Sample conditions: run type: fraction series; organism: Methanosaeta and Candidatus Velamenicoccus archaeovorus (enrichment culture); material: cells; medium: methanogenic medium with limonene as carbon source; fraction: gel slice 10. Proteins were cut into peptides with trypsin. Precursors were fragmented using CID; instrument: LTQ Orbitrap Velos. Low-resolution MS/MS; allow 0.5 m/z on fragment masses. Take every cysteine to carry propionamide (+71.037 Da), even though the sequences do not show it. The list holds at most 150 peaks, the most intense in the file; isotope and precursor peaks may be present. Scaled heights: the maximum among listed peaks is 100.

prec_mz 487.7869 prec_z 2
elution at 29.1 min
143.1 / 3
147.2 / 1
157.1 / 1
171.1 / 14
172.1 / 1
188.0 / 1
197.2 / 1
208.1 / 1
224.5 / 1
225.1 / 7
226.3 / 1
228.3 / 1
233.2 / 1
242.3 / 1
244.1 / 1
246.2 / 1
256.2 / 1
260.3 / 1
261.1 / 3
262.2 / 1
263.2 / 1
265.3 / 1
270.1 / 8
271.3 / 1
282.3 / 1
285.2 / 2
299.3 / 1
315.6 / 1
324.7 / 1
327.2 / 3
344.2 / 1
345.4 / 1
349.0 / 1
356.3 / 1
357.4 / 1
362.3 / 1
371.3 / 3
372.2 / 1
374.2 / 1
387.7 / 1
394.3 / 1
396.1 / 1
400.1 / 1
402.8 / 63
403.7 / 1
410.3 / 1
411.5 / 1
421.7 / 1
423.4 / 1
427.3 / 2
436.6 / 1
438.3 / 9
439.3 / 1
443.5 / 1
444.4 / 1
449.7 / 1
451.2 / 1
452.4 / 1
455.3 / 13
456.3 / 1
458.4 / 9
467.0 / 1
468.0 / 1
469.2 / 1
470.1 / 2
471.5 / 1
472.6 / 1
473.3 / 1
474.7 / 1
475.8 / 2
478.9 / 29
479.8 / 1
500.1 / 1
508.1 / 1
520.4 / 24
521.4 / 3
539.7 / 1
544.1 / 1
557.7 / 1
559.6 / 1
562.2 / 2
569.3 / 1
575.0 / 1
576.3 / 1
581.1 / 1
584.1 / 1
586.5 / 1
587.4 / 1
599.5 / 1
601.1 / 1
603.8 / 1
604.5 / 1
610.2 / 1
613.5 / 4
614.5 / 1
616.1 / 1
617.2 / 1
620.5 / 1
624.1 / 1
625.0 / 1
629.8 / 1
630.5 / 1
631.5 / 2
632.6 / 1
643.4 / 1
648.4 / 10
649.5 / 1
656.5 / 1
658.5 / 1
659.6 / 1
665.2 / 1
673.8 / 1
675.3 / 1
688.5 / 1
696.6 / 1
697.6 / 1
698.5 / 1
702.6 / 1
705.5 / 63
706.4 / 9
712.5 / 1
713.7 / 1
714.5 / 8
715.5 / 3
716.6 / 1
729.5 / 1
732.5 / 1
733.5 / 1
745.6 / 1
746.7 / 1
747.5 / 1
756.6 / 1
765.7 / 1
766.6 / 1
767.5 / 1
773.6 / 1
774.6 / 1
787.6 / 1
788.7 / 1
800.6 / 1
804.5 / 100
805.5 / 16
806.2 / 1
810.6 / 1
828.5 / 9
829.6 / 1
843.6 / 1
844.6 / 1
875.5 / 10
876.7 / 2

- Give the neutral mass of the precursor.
  Neutral mass = 2 × (m/z − 1.00728) = 973.559 Da.

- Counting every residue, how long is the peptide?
  Its length is 9 residues.

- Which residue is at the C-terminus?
  Lysine (K)

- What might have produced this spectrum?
  VAVGQPYLK (very high, 99%)

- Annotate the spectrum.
  520.4  y4
648.4  y5
705.5  y6
804.5  y7
402.8  y7++
875.5  y8
171.1  b2
270.1  b3
327.2  b4
455.3  b5
828.5  b8
143.1  a2
438.3  b5-NH3 or y8++
478.9  precursor-H2O++
456.3  b5 isotope
521.4  y4 isotope
649.5  y5 isotope
706.4  y6 isotope
805.5  y7 isotope
829.6  b8 isotope
876.7  y8 isotope

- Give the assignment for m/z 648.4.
  What appears at m/z 648.4 is y5, namely the last 5 residues (QPYLK), charge 1+.

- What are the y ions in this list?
  y4, y5, y6, y7 and y8.

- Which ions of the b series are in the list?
  b2, b3, b4, b5 and b8.